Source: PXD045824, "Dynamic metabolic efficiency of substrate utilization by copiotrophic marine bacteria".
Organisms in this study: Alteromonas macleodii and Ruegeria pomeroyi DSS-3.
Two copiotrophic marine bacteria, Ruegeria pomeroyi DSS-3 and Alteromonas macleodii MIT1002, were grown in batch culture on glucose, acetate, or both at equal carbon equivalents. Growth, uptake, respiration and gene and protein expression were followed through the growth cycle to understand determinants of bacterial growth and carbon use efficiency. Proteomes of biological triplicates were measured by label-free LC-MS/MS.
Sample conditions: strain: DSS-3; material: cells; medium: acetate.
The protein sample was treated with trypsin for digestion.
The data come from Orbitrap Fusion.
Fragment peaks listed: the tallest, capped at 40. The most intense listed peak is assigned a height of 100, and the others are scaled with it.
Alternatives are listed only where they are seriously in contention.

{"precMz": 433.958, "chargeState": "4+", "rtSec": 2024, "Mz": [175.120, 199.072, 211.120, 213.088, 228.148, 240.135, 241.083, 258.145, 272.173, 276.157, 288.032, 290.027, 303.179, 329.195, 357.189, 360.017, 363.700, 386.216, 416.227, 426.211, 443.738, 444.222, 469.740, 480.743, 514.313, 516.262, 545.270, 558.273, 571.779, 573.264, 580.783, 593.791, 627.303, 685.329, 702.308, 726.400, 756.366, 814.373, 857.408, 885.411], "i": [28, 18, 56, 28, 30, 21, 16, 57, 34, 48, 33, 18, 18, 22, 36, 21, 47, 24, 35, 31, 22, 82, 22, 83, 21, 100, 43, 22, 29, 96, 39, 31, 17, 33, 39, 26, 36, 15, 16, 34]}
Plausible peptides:
* ARESEEAAQREAEEK (confidence 99%)
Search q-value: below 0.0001
Taxon: Ruegeria pomeroyi
Neutral mass: 1731.803 Da
Explained peaks:
y9++ 516.262
b5 573.264
y8++ 480.743
b4 444.222
y2-H2O 258.145
b2-NH3 211.120
y2 276.157
a5 545.270
y10++ 580.783
b6 702.308
b3 357.189
a4 416.227
b4-H2O 426.211
b2 228.148
y10-H2O++ 571.779
a3 329.195